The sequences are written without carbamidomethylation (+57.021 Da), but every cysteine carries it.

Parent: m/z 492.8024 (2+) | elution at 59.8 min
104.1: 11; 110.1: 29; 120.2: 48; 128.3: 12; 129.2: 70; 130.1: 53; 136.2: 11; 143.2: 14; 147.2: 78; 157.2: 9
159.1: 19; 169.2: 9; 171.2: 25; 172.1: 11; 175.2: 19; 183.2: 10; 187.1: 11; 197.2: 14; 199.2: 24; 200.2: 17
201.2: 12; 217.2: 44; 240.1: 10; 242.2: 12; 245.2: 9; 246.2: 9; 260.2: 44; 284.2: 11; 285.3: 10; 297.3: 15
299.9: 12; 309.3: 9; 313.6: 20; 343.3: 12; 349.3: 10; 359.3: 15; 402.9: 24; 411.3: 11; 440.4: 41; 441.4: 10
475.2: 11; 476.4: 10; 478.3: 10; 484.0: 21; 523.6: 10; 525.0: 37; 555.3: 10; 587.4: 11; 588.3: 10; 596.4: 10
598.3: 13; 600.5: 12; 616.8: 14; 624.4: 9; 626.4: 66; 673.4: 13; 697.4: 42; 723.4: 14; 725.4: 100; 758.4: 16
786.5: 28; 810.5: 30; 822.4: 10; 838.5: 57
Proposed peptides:
1. [+42.0106]-RLQWVLK: 0.80
Interpreted peaks: 129.2 is y1-18 | 147.2 is y1 | 159.1 is immonium W | 171.2 is a1 | 199.2 is b1 | 242.2 is y2-18 | 260.2 is y2 | 284.2 is a2 | 359.3 is y3 | 440.4 is b3 | 441.4 is b3 iso1 | 484.0 is precursor-18(2+) | 626.4 is b4 | 673.4 is y5 | 725.4 is b5 | 786.5 is y6 | 838.5 is b6

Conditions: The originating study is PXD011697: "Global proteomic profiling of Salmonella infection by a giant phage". Source organism: Salmonella phage SPN3US. Experimental condition: material: cells; medium: M9CA medium with glucose. Protein cleavage by trypsin. Acquired on Orbitrap Fusion Lumos. Fragment tolerance: 0.5 m/z.